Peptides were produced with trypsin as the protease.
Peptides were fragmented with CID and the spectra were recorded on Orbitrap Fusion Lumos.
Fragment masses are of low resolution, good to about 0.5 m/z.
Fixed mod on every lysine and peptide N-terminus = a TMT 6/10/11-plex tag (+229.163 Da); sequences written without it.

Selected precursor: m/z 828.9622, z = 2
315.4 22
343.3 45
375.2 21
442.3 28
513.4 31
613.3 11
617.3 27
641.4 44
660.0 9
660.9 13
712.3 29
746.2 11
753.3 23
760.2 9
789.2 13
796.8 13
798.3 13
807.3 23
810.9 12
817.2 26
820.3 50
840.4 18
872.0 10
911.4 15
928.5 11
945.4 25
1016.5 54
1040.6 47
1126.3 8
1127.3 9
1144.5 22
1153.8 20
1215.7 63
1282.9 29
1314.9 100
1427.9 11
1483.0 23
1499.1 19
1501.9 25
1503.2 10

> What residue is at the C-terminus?
Residue: arginine (R).

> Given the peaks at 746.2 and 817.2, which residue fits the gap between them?
The peaks are 71.0 apart, matching alanine (A) with residue mass 71.0.

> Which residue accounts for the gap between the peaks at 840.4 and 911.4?
Between the peaks lies a gap of 71.0, matching alanine (A), for which the residue mass is 71.0.

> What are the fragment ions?
y(3) +AER at 375.2 | y(5) +IE at 617.3 | y(6) +E at 746.2 | y(7) +A at 817.2 | y(8) +Q at 945.4 | y(9) +A at 1016.5 | y(10) +Q at 1144.5 | y(11) +A at 1215.7 | y(12) +V at 1314.9 | b(1) +I at 343.3 | b(2) +V at 442.3 | b(3) +A at 513.4 | b(4) +Q at 641.4 | b(5) +A at 712.3 | b(6) +Q at 840.4 | b(7) +A at 911.4 | b(8) +E at 1040.6 | b(9) +I at 1153.8 | b(10) +E at 1282.9 | b(12) +AE at 1483.0 | y(8)-NH3 at 928.5 | a(1) at 315.4 | a(4) at 613.3 | precursor-H2O++ at 820.3

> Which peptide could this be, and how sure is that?
IVAQAQAEIEAER (near certain)

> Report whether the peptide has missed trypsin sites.
Zero.

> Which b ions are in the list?
b1, b2, b3, b4, b5, b6, b7, b8, b9, b10 and b12.

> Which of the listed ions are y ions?
y3, y5, y6, y7, y8, y9, y10, y11 and y12.

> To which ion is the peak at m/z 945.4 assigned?
m/z 945.4: y(8), the last 8 residues (QAEIEAER), charge 1+.